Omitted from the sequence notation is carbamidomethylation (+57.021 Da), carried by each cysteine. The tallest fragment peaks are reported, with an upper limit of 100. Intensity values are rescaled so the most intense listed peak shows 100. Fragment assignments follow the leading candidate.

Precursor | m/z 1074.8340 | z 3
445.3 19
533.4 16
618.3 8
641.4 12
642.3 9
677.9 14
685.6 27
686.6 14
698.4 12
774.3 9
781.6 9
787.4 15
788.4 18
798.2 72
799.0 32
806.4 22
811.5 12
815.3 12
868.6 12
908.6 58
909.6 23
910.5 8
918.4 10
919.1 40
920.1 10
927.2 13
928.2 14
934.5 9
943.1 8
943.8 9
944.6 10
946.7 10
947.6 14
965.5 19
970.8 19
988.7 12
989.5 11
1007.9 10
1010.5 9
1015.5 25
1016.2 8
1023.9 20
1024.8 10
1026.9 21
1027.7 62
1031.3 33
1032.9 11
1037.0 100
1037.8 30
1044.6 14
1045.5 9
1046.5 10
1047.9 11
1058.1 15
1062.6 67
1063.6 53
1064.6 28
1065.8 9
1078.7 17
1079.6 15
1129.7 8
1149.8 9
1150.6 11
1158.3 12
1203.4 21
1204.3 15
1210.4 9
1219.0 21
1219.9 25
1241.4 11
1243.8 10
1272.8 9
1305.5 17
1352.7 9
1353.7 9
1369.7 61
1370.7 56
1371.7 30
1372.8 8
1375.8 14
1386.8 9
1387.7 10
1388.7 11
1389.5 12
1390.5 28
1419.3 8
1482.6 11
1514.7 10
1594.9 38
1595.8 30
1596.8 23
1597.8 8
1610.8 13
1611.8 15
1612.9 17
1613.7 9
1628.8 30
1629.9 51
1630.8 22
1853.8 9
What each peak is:
  798.2 y18++
  1062.6 y12
  1369.7 y15
  908.6 y10
  1370.7 y15 isotope
  1063.6 y12 isotope
  1594.9 y18
  1628.8 b18
  1595.8 y18 isotope
  909.6 y10 isotope
  445.3 y5
  965.5 y11
  787.4 b9
  947.6 y11-H2O
  1610.8 b18-H2O
  811.5 y9
  641.4 y7
  698.4 y8
  1158.3 b26++
  1047.9 y24++
  1482.6 y33++
  918.4 y21++ or b21-H2O++
  1243.8 b13
  1387.7 b15
  1853.8 b21
  1129.7 b12 or b25++
Peptide: DGSP[Oxidation]GGKGDRGENGSP[Oxidation]GAPGAP[Oxidation]GHPGPP[Oxidation]GPVGPSGK
P(correct): 35%
Other possibilities: -

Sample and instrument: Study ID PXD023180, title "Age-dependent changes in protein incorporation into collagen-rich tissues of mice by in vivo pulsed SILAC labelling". The sample material stems from Mus musculus. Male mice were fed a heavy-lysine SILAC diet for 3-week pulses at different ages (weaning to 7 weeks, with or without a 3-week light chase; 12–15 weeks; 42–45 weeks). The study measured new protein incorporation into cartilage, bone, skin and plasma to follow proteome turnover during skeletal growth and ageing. Proteolysis was carried out with trypsin. Peptide fragmentation: CID. Fragment masses are of low resolution, good to about 0.5 m/z.